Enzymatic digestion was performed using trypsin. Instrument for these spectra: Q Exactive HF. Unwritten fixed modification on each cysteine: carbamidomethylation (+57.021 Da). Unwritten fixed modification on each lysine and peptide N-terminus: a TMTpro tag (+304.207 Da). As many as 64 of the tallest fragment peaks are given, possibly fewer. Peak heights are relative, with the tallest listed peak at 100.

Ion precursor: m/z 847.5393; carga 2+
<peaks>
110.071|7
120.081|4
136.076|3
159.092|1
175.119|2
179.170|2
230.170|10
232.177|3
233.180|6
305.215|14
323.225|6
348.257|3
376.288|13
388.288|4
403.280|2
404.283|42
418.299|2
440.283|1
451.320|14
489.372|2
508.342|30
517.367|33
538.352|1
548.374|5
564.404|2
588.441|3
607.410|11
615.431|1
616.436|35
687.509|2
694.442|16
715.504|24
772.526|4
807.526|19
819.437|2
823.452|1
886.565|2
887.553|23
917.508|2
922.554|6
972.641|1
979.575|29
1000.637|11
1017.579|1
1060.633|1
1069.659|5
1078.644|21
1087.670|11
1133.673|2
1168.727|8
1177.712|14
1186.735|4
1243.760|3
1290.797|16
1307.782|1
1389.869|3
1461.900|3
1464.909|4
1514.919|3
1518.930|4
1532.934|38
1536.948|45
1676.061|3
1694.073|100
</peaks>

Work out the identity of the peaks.
451.320 -> y1 +K, 508.342 -> y2 +G, 607.410 -> y3 +V, 694.442 -> y4 +S, 807.526 -> y5 +L, 922.554 -> y6 +D, 979.575 -> y7 +G, 1078.644 -> y8 +V, 1177.712 -> y9 +V, 1290.797 -> y10 +I, 404.283 -> b1 +V, 517.367 -> b2 +I, 616.436 -> b3 +V, 715.504 -> b4 +V, 772.526 -> b5 +G, 887.553 -> b6 +D, 1000.637 -> b7 +L, 1087.670 -> b8 +S, 1186.735 -> b9 +V, 1243.760 -> b10 +G, 1060.633 -> y8-H2O, 1069.659 -> b8-H2O, 1168.727 -> b9-H2O, 376.288 -> a1, 489.372 -> a2, 588.441 -> a3, 687.509 -> a4, 972.641 -> a7, 1694.073 -> precursor, 305.215 -> tag ion

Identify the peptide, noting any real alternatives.
VIVVGDLSVGK
Conf.: 99%

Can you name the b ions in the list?
b1, b2, b3, b4, b5, b6, b7, b8, b9 and b10.

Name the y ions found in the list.
y1, y2, y3, y4, y5, y6, y7, y8, y9 and y10.

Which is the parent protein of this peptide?
Ras-related protein Rab-34 (Rab34, Q5U1Y1), residues 55 to 65; number of other genes with the same peptide: 1.